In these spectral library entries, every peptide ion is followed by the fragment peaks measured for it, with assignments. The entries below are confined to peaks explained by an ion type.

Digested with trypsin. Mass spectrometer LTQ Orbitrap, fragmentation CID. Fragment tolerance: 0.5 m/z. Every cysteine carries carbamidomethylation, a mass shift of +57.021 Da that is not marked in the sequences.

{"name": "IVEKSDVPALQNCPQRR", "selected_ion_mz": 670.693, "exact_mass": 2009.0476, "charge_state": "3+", "mz": [557.1, 594.1, 600.1, 620.6, 633.2, 727.5, 771.1, 835.1, 890.7, 899.4, 949.0], "intensity": [0.10, 0.25, 0.20, 0.20, 0.19, 0.22, 1.00, 0.32, 0.14, 0.40, 0.03], "annotation": ["y14+++ or b5", "y15-H2O+++", "y15+++", "y10++", "y16+++", "y12++", "y13++", "y14++", "y15-H2O++", "y15++", "y16++"]}
P(correct): 99%